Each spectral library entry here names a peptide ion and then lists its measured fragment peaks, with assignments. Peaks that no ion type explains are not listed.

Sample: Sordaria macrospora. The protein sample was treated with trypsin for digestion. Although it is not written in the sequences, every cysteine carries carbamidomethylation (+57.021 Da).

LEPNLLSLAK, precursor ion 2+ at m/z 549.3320
84.081	9	K-NH3 immonium
86.097	100	L/I immonium
102.055	10	E immonium
129.102	15	y1-H2O
130.086	5	y1-NH3
147.113	14	y1
184.107	4	internal-PN-CO
201.124	7	y2-NH3
212.103	28	internal-PN
215.139	83	a2
218.150	9	y2
243.133	36	b2
325.187	19	internal-PNL
331.233	5	y3
418.266	25	y4
419.756	9	y8-NH3^2+
428.268	61	y8^2+
438.273	7	internal-PNLL
525.301	5	internal-PNLLS
531.354	22	y5
644.435	31	y6
758.477	37	y7
855.531	85	y8
Confidence: 99%

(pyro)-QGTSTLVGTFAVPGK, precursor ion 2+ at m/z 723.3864
129.102	4	y1-H2O
130.086	2	y1-NH3
147.113	7	y1
155.081	2	internal-PG
186.124	2	y2-H2O
204.134	11	y2
270.108	8	b3
283.175	3	y3-H2O
301.187	100	y3
339.129	2	b4-H2O
377.182	7	internal-GTFA
400.255	6	y4
440.177	23	b5-H2O
471.291	2	y5
553.262	31	b6-H2O
571.270	9	b6
618.360	2	y6
652.336	3	b7-H2O
670.340	13	b7
719.406	2	y7
727.356	2	b8
776.429	18	y8
810.392	4	b9-H2O
875.495	13	y9
957.463	3	b10-H2O
988.584	4	y10
1028.505	3	b11-H2O
Confidence: 99%